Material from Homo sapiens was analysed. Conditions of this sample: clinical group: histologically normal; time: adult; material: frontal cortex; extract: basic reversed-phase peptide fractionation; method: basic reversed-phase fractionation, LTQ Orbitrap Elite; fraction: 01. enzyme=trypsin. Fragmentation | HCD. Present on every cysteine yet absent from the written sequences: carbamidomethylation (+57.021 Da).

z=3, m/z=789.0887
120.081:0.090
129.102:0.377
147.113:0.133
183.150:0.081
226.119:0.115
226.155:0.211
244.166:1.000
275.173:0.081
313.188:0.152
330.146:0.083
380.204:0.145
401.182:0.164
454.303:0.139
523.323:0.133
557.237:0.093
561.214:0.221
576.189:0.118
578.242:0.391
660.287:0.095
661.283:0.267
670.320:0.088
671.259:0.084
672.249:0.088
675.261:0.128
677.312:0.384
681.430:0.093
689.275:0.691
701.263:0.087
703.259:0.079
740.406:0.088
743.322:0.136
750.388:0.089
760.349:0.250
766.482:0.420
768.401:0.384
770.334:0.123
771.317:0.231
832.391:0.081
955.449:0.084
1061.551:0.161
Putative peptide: KGGHSSTLPESFENKPSKPIPK
Probability: 0.90
Elemental formula: C105H169N29O33 | Precursor mass error: +0.2 ppm | Source protein: Ankyrin repeat and sterile alpha motif domain-containing protein 1B (ANKS1B, Q7Z6G8) | Taxon: Homo sapiens
Peak assignments: 147.113 [y1] | 244.166 [y2] | 454.303 [y4] | 766.482 [y7] | 380.204 [b4] | 768.401 [b8] | 1061.551 [b20 2+] | 129.102 [y1-H2O] | 226.155 [y2-H2O] | 226.119 [b3-NH3] | 750.388 [b8-H2O] | 670.320 [b13-H2O 2+] | 740.406 [a8] | 313.188 [internal-KPS] | 523.323 [internal-PSKPI] | 120.081 [imm(F)]